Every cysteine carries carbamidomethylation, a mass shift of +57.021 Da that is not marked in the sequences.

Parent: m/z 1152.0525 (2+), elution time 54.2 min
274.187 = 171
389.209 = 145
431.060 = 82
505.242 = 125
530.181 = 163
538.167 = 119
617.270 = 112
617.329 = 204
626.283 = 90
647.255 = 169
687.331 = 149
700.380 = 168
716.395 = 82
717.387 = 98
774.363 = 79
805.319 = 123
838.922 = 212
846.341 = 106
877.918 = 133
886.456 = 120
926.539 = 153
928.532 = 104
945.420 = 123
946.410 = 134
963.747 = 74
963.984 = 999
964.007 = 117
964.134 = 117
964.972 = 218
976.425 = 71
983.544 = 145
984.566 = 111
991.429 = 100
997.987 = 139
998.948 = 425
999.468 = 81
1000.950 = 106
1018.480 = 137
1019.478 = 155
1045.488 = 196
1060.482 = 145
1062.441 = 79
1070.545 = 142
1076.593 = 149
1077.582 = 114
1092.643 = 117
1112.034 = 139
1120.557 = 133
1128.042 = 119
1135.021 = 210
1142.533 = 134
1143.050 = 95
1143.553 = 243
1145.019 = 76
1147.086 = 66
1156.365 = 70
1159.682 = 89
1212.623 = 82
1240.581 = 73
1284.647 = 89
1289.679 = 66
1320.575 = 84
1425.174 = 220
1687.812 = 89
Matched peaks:
- 274.187: y2 +VR
- 389.209: y3 +D
- 617.329: y5 +LD
- 716.395: y6 +V
- 926.539: y8 +PI
- 983.544: y9 +G
- 963.984: y19++
- 991.429: b10
- 1320.575: b14
- 1143.050: precursor-H2O++
- 1143.553: precursor-NH3++
Peptide: AM[Oxidation]SAPGNAQFGQGSGPIVLDDVR, 85%
PTMs: oxidation on M2 | Elemental formula: C97H155N29O34S | Matched intensity: 26% | Cleavages seen: 8 of 22 | From protein: Scavenger receptor cysteine-rich domain-containing protein DMBT1 (DMBT1, Q9UGM3) | Neutral mass: 2302.090 Da | Cleavage: one end was not made by the enzyme

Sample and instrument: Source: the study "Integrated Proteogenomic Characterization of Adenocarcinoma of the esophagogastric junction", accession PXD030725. The sample is from Homo sapiens. Sample details: material: esophagogastric junction tissue. The digestion used trypsin. Instrument = autoflex.